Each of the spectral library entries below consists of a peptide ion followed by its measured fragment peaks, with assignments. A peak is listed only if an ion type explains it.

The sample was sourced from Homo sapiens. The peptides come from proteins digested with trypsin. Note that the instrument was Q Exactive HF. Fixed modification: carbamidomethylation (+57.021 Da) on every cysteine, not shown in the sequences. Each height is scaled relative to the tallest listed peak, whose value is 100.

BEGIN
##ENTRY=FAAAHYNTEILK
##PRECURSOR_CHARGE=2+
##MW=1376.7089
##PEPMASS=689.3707
• MZ 102.056 INT 11 E immonium
• MZ 110.072 INT 55 H immonium
• MZ 120.082 INT 83 F immonium
• MZ 129.103 INT 100 y1-H2O
• MZ 130.087 INT 59 y1-NH3
• MZ 136.076 INT 26 Y immonium
• MZ 147.114 INT 54 y1
• MZ 191.119 INT 29 a2
• MZ 219.114 INT 29 b2
• MZ 242.188 INT 8 y2-H2O
• MZ 260.198 INT 27 y2
• MZ 290.152 INT 9 b3
• MZ 470.255 INT 9 a5
• MZ 494.710 INT 8 b9-NH3++
• MZ 498.249 INT 10 b5
• MZ 509.274 INT 8 y8++
• MZ 661.312 INT 8 b6
• MZ 880.478 INT 9 y7
END
Confidence in the match: confident, 99%

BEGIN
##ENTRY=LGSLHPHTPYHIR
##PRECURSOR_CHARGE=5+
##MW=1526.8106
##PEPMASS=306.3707
• MZ 110.072 INT 100 H immonium
• MZ 136.076 INT 19 Y immonium
• MZ 158.093 INT 3 y1-NH3
• MZ 173.129 INT 19 internal SL-CO
• MZ 175.119 INT 22 y1
• MZ 201.123 INT 3 internal SL
• MZ 207.125 INT 8 internal HP-CO
• MZ 213.135 INT 7 y3++
• MZ 221.104 INT 7 internal HT-H2O
• MZ 223.156 INT 11 internal LH-CO
• MZ 235.119 INT 53 internal HP
• MZ 239.114 INT 6 internal HT
• MZ 251.151 INT 17 internal LH
• MZ 288.203 INT 17 y2
• MZ 294.667 INT 3 y4++
• MZ 301.130 INT 3 internal YH
• MZ 320.172 INT 5 internal SLH-H2O
• MZ 336.167 INT 4 internal PHT
• MZ 338.183 INT 4 internal SLH
• MZ 340.852 INT 4 y8+++
• MZ 343.194 INT 14 y5++
• MZ 384.711 INT 3 y6-H2O++
• MZ 386.537 INT 3 y9+++
• MZ 393.718 INT 4 y6++
• MZ 408.236 INT 3 y3-NH3
• MZ 425.263 INT 23 y3
• MZ 453.242 INT 16 y11+++
• MZ 462.247 INT 3 y7++
• MZ 501.767 INT 9 y8-H2O++
• MZ 510.773 INT 4 y8++
• MZ 588.326 INT 16 y4
• MZ 685.379 INT 25 y5
• MZ 742.399 INT 3 b7
• MZ 768.416 INT 6 y6-H2O
• MZ 786.427 INT 9 y6
END
Confidence in the match: confident, 99%

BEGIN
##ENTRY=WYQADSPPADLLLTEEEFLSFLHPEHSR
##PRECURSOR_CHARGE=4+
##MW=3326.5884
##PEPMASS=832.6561
• MZ 231.098 INT 8 internal TE
• MZ 241.083 INT 8 internal EE-H2O
• MZ 259.094 INT 6 internal EE
• MZ 262.151 INT 8 y2
• MZ 266.151 INT 4 internal PPA
• MZ 284.125 INT 17 internal PAD
• MZ 322.156 INT 19 a2
• MZ 342.204 INT 5 internal DLL
• MZ 350.151 INT 7 b2
• MZ 381.177 INT 47 internal PPAD
• MZ 381.685 INT 6 y6++
• MZ 399.210 INT 15 y3
• MZ 406.160 INT 6 internal EEF
• MZ 478.209 INT 8 b3
• MZ 489.184 INT 6 internal TEEE
• MZ 494.262 INT 12 internal PPADL
• MZ 549.251 INT 5 b4
• MZ 555.279 INT 11 y9++
• MZ 607.347 INT 4 internal PPADLL
• MZ 608.279 INT 5 y5-NH3
• MZ 611.820 INT 7 y10++
• MZ 625.306 INT 100 y5
• MZ 664.271 INT 7 b5
• MZ 685.356 INT 9 y11++
• MZ 734.286 INT 4 b6-NH3
• MZ 749.877 INT 4 y12++
• MZ 751.301 INT 10 b6
• MZ 762.366 INT 48 y6
• MZ 814.399 INT 8 y13++
• MZ 869.912 INT 5 y14-H2O++
• MZ 875.453 INT 20 y7
• MZ 878.919 INT 8 y14++
• MZ 929.444 INT 16 y15++
• MZ 985.981 INT 10 y16++
• MZ 1022.518 INT 22 y8
• MZ 1042.518 INT 5 y17++
• MZ 1109.551 INT 44 y9
• MZ 1131.480 INT 19 b10
• MZ 1222.636 INT 21 y10
• MZ 1244.562 INT 12 b11
• MZ 1357.636 INT 4 b12
• MZ 1369.694 INT 10 y11
• MZ 1370.694 INT 11 y11 13C
• MZ 1498.738 INT 6 y12
END
Confidence in the match: confident, 99%